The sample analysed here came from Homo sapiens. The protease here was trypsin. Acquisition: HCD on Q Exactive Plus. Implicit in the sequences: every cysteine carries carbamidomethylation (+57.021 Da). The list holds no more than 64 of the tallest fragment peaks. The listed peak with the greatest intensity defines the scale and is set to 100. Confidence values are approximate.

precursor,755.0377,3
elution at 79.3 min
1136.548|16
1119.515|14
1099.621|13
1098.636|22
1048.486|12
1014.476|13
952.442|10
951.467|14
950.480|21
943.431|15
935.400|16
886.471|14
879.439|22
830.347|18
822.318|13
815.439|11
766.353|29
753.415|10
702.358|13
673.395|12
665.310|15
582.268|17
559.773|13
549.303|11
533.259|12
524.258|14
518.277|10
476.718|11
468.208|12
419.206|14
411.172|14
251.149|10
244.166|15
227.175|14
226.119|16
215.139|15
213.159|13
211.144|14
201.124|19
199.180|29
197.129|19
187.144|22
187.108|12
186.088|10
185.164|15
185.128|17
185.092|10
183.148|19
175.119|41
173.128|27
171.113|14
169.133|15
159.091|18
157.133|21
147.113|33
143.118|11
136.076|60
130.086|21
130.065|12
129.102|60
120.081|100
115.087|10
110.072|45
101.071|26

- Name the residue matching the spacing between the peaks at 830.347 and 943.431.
  Delta = 113.084; match: leucine or isoleucine (L/I) (residue mass 113.084).

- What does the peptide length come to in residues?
  Its length is 19 residues.

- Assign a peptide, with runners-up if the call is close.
  QNEQMHALLAIALTM[Oxidation]YPM[Oxidation]R
ID confidence: 0.99

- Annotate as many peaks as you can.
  {"175.119": "y1", "419.206": "y3", "582.268": "y4", "830.347": "y6", "943.431": "y7", "1014.476": "y8", "476.718": "b8++", "533.259": "b9++", "1136.548": "b10", "665.310": "y5-CH4SO", "766.353": "y6-CH4SO", "879.439": "y7-CH4SO", "950.480": "y8-CH4SO", "822.318": "b7-NH3", "411.172": "b7-H2O++", "935.400": "b8-NH3", "468.208": "b8-NH3++", "1048.486": "b9-NH3", "524.258": "b9-H2O++", "1119.515": "b10-NH3", "559.773": "b10-H2O++", "101.071": "a1", "110.072": "immonium H", "136.076": "immonium Y"}

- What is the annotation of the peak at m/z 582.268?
  What appears at m/z 582.268 is y4, namely the last 4 residues (YPMR), charge 1+.

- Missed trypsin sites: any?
  None present.

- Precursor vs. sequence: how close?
  Theory gives m/z 755.0392; the error is then -2.1 ppm.